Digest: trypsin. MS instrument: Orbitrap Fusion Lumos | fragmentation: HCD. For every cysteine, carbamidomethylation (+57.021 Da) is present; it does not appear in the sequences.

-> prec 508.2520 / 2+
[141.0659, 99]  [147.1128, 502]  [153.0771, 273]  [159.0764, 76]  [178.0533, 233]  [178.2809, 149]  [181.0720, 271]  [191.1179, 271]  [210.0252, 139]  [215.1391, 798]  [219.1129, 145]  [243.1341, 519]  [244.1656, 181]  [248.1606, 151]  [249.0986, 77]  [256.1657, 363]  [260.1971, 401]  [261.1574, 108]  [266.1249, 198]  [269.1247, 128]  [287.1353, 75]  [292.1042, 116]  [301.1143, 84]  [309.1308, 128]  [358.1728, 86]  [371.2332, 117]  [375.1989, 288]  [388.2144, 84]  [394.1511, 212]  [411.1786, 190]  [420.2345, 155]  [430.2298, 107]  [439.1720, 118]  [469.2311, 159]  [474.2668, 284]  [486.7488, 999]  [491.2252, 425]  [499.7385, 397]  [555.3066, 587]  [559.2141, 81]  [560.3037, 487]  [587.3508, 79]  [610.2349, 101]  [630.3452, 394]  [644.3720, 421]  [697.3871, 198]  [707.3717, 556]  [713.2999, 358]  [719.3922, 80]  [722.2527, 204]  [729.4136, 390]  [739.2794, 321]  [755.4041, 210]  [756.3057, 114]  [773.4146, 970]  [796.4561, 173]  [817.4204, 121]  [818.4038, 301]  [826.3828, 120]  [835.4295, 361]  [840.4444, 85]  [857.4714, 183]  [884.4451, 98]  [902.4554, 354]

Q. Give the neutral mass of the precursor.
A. The expression (m/z − 1.00728) × 2 evaluates to 1014.489 Da.

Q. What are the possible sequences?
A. (carb)-HQFGNEIK
P(correct): 90%

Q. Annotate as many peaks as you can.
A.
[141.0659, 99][none]  [147.1128, 502][y1]  [153.0771, 273][a1]  [159.0764, 76][none]  [178.0533, 233][none]  [178.2809, 149][none]  [181.0720, 271][b1]  [191.1179, 271][none]  [210.0252, 139][none]  [215.1391, 798][none]  [219.1129, 145][none]  [243.1341, 519][none]  [244.1656, 181][none]  [248.1606, 151][none]  [249.0986, 77][none]  [256.1657, 363][none]  [260.1971, 401][y2]  [261.1574, 108][none]  [266.1249, 198][none]  [269.1247, 128][none]  [287.1353, 75][none]  [292.1042, 116][b2-NH3]  [301.1143, 84][internal-GNE]  [309.1308, 128][b2]  [358.1728, 86][none]  [371.2332, 117][y3-H2O]  [375.1989, 288][none]  [388.2144, 84][none]  [394.1511, 212][none]  [411.1786, 190][none]  [420.2345, 155][none]  [430.2298, 107][none]  [439.1720, 118][b3-NH3]  [469.2311, 159][none]  [474.2668, 284][none]  [486.7488, 999][none]  [491.2252, 425][none]  [499.7385, 397][precursor-NH3++]  [555.3066, 587][none]  [559.2141, 81][none]  [560.3037, 487][y5]  [587.3508, 79][none]  [610.2349, 101][b5-NH3]  [630.3452, 394][none]  [644.3720, 421][none]  [697.3871, 198][none]  [707.3717, 556][y6]  [713.2999, 358][none]  [719.3922, 80][none]  [722.2527, 204][none]  [729.4136, 390][none]  [739.2794, 321][b6-NH3]  [755.4041, 210][none]  [756.3057, 114][b6]  [773.4146, 970][none]  [796.4561, 173][none]  [817.4204, 121][y7-H2O]  [818.4038, 301][y7-NH3]  [826.3828, 120][none]  [835.4295, 361][y7]  [840.4444, 85][none]  [857.4714, 183][none]  [884.4451, 98][none]  [902.4554, 354][none]

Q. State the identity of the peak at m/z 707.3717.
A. At m/z 707.3717 the ion is y6, which denotes the last 6 residues (FGNEIK), charge 1+.